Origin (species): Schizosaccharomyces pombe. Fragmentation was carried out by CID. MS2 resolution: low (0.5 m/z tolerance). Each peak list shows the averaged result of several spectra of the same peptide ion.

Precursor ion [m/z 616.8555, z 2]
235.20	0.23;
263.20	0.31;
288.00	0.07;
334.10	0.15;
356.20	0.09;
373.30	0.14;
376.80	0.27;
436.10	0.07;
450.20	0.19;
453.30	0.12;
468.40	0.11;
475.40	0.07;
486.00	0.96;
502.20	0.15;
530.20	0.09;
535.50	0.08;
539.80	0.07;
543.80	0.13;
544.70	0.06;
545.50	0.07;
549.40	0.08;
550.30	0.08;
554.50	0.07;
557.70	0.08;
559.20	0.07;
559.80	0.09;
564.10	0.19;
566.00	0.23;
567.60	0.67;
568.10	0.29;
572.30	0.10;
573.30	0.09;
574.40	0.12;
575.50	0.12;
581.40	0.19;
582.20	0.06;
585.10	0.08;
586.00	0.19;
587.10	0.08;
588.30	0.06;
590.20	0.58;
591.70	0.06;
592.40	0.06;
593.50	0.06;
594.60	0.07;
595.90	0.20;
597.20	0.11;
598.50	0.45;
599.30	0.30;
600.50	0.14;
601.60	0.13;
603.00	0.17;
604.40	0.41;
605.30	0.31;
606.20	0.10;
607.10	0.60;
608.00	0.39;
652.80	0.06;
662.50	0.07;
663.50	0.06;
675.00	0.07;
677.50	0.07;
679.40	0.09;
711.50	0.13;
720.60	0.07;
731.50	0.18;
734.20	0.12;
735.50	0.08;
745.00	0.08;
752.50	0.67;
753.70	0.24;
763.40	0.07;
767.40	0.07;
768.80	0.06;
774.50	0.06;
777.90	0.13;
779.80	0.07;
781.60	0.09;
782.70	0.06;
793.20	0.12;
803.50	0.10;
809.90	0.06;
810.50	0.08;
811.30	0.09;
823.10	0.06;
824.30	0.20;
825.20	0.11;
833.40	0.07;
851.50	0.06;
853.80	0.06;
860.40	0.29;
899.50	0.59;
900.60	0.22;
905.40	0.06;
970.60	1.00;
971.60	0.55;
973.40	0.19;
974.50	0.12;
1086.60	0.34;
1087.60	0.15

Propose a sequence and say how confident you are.
VYAFHLEILK [99%]

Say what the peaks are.
235.20 -> a2, 263.20 -> b2, 334.10 -> b3, 373.30 -> y3, 376.80 -> y6++, 453.30 -> a4, 486.00 -> y8++, 502.20 -> y4, 567.60 -> y9++, 731.50 -> b6, 735.50 -> y6-NH3, 752.50 -> y6, 860.40 -> b7, 899.50 -> y7, 900.60 -> y7 isotope, 970.60 -> y8, 971.60 -> y8 isotope, 973.40 -> b8, 974.50 -> b8 isotope, 1086.60 -> b9, 1087.60 -> b9 isotope

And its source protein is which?
Vacuolar transporter chaperone complex subunit 2 (vtc2, O13718), residues 57 to 66.

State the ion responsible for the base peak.
m/z 970.60 is assigned as y8, that is, the last 8 residues (AFHLEILK), charge 1+.

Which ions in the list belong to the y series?
y3, y4, y6, y7, y8 and y9.